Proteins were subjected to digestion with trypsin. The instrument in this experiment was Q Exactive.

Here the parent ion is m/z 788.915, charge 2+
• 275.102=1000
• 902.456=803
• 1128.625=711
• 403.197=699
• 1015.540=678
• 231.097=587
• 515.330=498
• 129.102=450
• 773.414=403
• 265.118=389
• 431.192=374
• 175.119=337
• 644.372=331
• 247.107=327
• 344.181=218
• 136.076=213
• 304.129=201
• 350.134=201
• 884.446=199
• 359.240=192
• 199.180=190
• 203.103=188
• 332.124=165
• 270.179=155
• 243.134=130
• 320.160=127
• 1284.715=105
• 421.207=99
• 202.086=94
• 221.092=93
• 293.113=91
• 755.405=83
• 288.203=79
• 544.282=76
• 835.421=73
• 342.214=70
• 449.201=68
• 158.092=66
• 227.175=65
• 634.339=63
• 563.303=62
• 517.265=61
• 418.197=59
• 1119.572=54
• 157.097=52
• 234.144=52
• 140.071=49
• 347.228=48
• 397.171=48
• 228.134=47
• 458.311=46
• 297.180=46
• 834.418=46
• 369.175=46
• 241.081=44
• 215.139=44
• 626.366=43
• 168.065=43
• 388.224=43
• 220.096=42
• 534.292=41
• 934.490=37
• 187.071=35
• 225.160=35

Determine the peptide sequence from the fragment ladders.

The precursor ion at m/z 788.915 carries charge 2+, so its neutral mass is 1575.815 Da.

The y-ion series, read from the C-terminus, with a start of 19.018 (water plus a proton):
y1 175.119: +156.101 = R
y2 288.203: +113.084 = L/I
y3 359.240: +71.037 = A
y4 458.311: +99.071 = V
y5 515.330: +57.019 = G
y6 644.372: +129.042 = E
y7 773.414: +129.042 = E
y8 902.456: +129.042 = E
y9 1015.540: +113.084 = L/I
y10 1128.625: +113.085 = L/I
y? 1284.715: +156.090 = a gap that fits R, or G + V (order open)
Gap from the last y ion to MH+: 292.11 = a gap that fits E + Y (order open)

b ions, from the N-terminus, starting at a proton (1.007):
b2 293.113: +292.106 = a gap that fits E + Y (order open)
b3 350.134: +57.021 = G
b4 449.201: +99.067 = V

These singly charged ions give only part of the sequence: <gap 292.106>GVLLEEEGVALR. L = Leu or Ile.

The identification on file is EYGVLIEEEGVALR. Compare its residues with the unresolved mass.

292.106: EY, 292.106 by calculation
The peptide's calculated mass is 1575.814 Da.

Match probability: 99%
Assigned peaks:
y1: 175.119
y2: 288.203
y3: 359.240
y4: 458.311
y5: 515.330
y6: 644.372
y7: 773.414
y8: 902.456
y9: 1015.540
y10: 1128.625
y12: 1284.715
b2: 293.113
b3: 350.134
b4: 449.201
y1-NH3: 158.092
y3-NH3: 342.214
y6-H2O: 626.366
y7-H2O: 755.405
y8-H2O: 884.446
b2-H2O: 275.102
b3-H2O: 332.124
b4-H2O: 431.192
a2: 265.118
a4: 421.207
internal-GV-CO: 129.102
internal-GV: 157.097
internal-EG: 187.071
internal-LI-CO: 199.180
internal-IE-CO: 215.139
internal-YG: 221.092
internal-LI: 227.175
internal-GVA: 228.134
internal-IE: 243.134
internal-GVL: 270.179
internal-YGV: 320.160
imm(Y): 136.076